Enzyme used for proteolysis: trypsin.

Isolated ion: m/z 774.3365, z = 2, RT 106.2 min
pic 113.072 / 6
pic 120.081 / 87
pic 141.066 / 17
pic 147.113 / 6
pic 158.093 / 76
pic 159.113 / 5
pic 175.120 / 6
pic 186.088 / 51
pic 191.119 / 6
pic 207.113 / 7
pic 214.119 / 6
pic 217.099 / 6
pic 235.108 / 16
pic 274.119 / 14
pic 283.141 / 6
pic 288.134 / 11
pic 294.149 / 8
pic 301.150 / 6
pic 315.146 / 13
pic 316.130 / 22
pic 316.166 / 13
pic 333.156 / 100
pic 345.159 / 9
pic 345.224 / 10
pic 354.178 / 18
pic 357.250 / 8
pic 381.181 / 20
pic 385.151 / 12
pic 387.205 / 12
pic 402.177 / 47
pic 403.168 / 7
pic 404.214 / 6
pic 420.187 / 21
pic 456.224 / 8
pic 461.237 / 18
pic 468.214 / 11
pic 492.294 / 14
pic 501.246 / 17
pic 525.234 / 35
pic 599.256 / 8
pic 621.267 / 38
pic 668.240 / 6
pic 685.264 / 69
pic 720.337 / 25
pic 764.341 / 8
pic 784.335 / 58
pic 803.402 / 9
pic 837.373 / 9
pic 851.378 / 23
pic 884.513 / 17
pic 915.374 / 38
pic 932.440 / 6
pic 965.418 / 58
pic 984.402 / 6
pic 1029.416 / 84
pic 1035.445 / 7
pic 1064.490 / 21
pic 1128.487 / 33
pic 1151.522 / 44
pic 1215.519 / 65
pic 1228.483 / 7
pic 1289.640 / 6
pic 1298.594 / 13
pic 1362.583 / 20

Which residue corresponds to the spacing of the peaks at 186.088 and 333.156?
It works out to 147.068, which fits phenylalanine (F) (residue mass 147.068).

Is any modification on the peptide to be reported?
Yes, carbamidomethylation on C9 and oxidation on M13.

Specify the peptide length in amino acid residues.
Residues: 14.

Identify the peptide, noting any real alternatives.
NAFSVNMVC[+57.0215]GSSM[+15.9949]K
Estimated confidence: 0.99

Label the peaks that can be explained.
120.081 imm. F, 147.113 y(1), 158.093 a(2), 186.088 b(2), 207.113 int. FS-CO, 214.119 int. VN, 217.099 int. FS-H2O, 235.108 int. FS, 283.141 int. SVN-H2O, 294.149 y(2), 301.150 int. SVN, 315.146 b(3)-H2O, 316.130 b(3)-NH3, 333.156 b(3), 345.159 int. VNM, 381.181 y(3), 402.177 b(4)-H2O, 404.214 y(4)-CH4SO, 420.187 b(4), 461.237 y(5)-CH4SO, 468.214 y(4), 501.246 b(5)-H2O, 525.234 y(5), 599.256 y(11)-H2O²⁺, 621.267 y(6)-CH4SO, 668.240 y(6)-NH3, 685.264 y(6), 720.337 y(7)-CH4SO, 764.341 b(7), 784.335 y(7), 851.378 y(8)-CH4SO, 915.374 y(8), 965.418 y(9)-CH4SO, 1029.416 y(9), 1064.490 y(10)-CH4SO, 1128.487 y(10), 1151.522 y(11)-CH4SO, 1215.519 y(11), 1298.594 y(12)-CH4SO, 1362.583 y(12)
Likely interfering peptide: GNM[+15.9949]EDM[+15.9949]DDDFGLR (2+, m/z 773.79): 175.120 y(1), 345.224 y(3), 492.294 y(4), 837.373 y(7), 1228.483 y(10)